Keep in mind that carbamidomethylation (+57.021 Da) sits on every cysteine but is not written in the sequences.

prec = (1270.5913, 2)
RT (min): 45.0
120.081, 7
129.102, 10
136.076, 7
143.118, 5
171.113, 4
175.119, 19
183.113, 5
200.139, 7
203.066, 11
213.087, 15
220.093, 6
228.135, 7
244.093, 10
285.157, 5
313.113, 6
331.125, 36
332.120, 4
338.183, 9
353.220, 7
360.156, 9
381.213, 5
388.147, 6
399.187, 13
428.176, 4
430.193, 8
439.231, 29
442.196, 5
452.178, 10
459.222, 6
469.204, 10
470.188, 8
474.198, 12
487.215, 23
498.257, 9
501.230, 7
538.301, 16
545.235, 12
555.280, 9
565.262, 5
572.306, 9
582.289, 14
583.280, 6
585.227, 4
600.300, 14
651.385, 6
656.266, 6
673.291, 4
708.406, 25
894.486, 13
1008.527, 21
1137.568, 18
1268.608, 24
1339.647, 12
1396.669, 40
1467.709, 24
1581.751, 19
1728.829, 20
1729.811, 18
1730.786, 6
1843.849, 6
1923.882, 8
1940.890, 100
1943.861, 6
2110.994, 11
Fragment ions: {"175.119": "y1 +R", "338.183": "y2 +Y", "439.231": "y3 +T", "538.301": "y4 +V", "651.385": "y5 +L", "708.406": "y6 +G", "894.486": "y7 +W", "1008.527": "y8 +N", "1137.568": "y9 +E", "1268.608": "y10 +M", "1339.647": "y11 +A", "1396.669": "y12 +G", "1467.709": "y13 +A", "1581.751": "y14 +N", "1728.829": "y15 +F", "1843.849": "y16 +D", "1940.890": "y17 +P", "2110.994": "y19 +GL", "203.066": "b2 +SD", "331.125": "b3 +Q", "430.193": "b4 +V", "487.215": "b5 +G", "600.300": "b6 +L", "1923.882": "y17-NH3", "313.113": "b3-H2O", "469.204": "b5-H2O", "470.188": "b5-NH3", "582.289": "b6-H2O", "459.222": "a5", "572.306": "a6", "143.118": "internal-GL-CO", "171.113": "internal-GL", "200.139": "internal-QV-CO", "213.087": "internal-PD", "228.135": "internal-QV", "244.093": "internal-DQ", "285.157": "internal-QVG", "360.156": "internal-PDF", "474.198": "internal-PDFN", "545.235": "internal-PDFNA", "120.081": "Imm-F", "136.076": "Imm-Y"}
Hits:
* SDQVGLPDFNAGAMENWGLVTYR [confident, 99%]
Molecular formula: C112H166N30O36S
Intensity explained: 81%
Cleavages seen: 21 of 22
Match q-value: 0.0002
Precursor neutral mass: 2539.168 Da

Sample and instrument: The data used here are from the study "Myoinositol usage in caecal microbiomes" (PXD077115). This sample is of Gallus gallus origin. Conditions of this sample: material: enrichment culture cell pellet from caecal digesta; treatment: 13C-labelled myo-inositol, 1 mM; dose: 1 mM; time: 8 hour incubation; medium: anaerobic minimal medium, 39 °C. Cleaved with trypsin. The measurements used Q Exactive HF as the mass spectrometer and HCD for fragmentation.